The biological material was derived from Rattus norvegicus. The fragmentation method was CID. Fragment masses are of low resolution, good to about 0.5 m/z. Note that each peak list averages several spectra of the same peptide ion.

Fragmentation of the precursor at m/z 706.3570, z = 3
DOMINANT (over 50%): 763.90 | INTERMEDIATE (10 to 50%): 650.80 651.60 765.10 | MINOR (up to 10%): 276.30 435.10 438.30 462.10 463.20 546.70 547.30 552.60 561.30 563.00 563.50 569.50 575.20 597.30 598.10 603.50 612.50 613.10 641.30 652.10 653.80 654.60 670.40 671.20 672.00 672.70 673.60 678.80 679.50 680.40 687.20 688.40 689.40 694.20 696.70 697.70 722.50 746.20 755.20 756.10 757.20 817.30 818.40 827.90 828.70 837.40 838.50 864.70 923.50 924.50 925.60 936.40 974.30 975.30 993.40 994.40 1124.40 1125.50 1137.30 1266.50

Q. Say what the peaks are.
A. 924.50 -> y9, 569.50 -> y11^2+ +GR, 763.90 -> y14^2+ +PEY, 827.90 -> y15^2+ +K, 552.60 -> y15^3+, 688.40 -> b6, 597.30 -> b10^2+, 650.80 -> y12^2+ or y17^3+, 925.60 -> y9 13C

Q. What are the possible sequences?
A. Q(-17.03)GFFKPEYGRPSVSAPNPR
Estimated probability: 0.98
Runners-up: none in contention

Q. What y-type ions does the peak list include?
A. y9, y11, y14 and y15.